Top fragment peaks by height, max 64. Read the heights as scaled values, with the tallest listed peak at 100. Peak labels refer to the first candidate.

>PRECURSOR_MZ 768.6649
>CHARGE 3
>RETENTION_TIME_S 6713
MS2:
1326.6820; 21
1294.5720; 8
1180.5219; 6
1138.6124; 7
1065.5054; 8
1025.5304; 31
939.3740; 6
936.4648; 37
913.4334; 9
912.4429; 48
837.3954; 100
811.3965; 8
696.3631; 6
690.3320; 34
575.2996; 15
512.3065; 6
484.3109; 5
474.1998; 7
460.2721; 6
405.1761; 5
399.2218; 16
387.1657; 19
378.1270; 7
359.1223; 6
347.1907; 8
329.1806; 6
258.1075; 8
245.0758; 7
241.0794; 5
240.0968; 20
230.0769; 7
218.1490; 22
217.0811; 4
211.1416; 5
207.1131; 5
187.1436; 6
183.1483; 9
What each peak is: [(218.1490, "y2"), (347.1907, "y3"), (460.2721, "y4"), (575.2996, "y5"), (690.3320, "y6"), (837.3954, "y7"), (936.4648, "y8"), (1065.5054, "y9"), (1180.5219, "y10"), (1294.5720, "y11"), (258.1075, "b2"), (405.1761, "b3"), (939.3740, "b9"), (329.1806, "y3-H2O"), (240.0968, "b2-H2O"), (241.0794, "b2-NH3"), (387.1657, "b3-H2O"), (474.1998, "b4-H2O"), (217.0811, "SE internal"), (230.0769, "ND internal"), (245.0758, "DE internal"), (378.1270, "FDD internal")]
Candidate: EQFSSESSGANDEVFDDLEAK - 0.99
Modified residues: none | Mass error: +0.7 ppm | Share of listed intensity explained: 65% | Backbone bonds with an ion: 13 of 20 | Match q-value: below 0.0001 | Protein match: Protein SNQ2 (SNQ2, P32568) | Position in protein: 830-850 | Protein's organism: Saccharomyces cerevisiae | Neutral mass: 2302.973 Da | Order not fixed by the main ion series: E1-Q2, S4-G9, A20-K21

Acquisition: Sample species: Saccharomyces cerevisiae. The proteins underwent trypsin digestion. MS/MS acquired on Q Exactive.